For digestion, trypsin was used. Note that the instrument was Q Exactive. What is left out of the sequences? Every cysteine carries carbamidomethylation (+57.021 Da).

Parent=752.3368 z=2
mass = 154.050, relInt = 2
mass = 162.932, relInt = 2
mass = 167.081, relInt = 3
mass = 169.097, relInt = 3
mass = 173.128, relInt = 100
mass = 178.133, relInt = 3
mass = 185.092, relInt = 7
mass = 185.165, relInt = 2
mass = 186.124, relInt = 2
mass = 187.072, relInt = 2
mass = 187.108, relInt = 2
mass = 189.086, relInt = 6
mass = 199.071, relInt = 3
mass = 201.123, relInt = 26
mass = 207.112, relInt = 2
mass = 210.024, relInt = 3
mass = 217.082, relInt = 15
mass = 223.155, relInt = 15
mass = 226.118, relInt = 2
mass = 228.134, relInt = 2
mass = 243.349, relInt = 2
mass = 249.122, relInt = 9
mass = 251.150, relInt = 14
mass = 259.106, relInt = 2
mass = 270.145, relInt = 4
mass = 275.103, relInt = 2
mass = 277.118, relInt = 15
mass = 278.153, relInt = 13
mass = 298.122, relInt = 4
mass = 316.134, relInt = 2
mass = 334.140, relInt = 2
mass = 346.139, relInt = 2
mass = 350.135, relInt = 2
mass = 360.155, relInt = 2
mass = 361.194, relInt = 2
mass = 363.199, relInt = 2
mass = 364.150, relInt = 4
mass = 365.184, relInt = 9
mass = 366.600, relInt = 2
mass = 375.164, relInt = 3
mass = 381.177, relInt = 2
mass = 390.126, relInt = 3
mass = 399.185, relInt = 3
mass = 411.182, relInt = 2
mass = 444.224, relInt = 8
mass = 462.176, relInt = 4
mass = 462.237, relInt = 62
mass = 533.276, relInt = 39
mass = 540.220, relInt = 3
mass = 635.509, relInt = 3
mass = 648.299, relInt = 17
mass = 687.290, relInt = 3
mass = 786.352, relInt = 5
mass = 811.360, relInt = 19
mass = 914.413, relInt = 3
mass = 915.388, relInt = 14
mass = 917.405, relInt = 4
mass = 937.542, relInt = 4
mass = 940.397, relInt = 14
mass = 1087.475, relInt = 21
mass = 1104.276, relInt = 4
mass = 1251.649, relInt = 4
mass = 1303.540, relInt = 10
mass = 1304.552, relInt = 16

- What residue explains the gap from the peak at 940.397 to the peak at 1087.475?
  The gap is 147.078, which matches phenylalanine (F), residue mass 147.068.

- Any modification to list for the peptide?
  None to report.

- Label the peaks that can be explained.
  a2 = 173.13 | y4 = 462.24 | y5 = 533.28 | b2 = 201.12 | y9 = 1087.48 | y7 = 811.36 | y6 = 648.30 | SE internal = 217.08 | EF internal = 277.12 | y8 = 940.40 | y2 = 278.15 | y11 = 1303.54 | y3 = 365.18 | EF-CO internal = 249.12 | y4-H2O = 444.22 | PS internal = 185.09 | SE-CO internal = 189.09 | b3-H2O = 270.15 | SEF internal = 364.15 | PSM-H2O internal = 298.12 | b4-H2O = 399.19 | PS-H2O internal = 167.08 | AP internal = 169.10 | SE-H2O internal = 199.07 | SEF-H2O internal = 346.14 | VS internal = 187.11 | PSM internal = 316.13 | YDA internal = 350.14 | DA internal = 187.07 | EF-H2O internal = 259.11

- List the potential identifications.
  1) TVSEFEYDAPSMK | 99%

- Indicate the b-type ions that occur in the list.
  b2.

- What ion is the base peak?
  That's a2 at m/z 173.128, in other words the first 2 residues (TV), charge 1+, minus CO.